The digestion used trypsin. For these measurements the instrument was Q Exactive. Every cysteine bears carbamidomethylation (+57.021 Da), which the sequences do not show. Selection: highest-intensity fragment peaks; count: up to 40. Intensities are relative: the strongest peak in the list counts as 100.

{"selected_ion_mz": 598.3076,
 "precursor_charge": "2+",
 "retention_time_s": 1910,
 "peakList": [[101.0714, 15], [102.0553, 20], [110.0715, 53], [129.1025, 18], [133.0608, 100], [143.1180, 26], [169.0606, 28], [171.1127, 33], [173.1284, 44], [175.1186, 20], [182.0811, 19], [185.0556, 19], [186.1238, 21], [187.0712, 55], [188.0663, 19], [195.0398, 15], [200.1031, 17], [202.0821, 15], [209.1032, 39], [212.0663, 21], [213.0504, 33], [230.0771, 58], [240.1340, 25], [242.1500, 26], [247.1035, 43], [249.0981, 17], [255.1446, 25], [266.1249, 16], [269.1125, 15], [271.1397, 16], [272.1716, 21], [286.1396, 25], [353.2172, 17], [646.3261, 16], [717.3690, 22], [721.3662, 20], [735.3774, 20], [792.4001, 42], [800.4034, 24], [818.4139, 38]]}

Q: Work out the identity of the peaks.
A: {"101.07": "immonium Q", "102.06": "a1", "110.07": "immonium H", "133.06": "y1", "169.06": "b2-18", "187.07": "b2", "209.10": "internal HA", "230.08": "y2-17", "242.15": "internal IQ", "247.10": "y2", "266.12": "internal QH", "286.14": "b3", "646.33": "b6-18", "717.37": "b7-18", "735.38": "b7", "818.41": "b8-18"}

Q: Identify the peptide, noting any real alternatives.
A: EGVIQHATINN
How sure: 0.99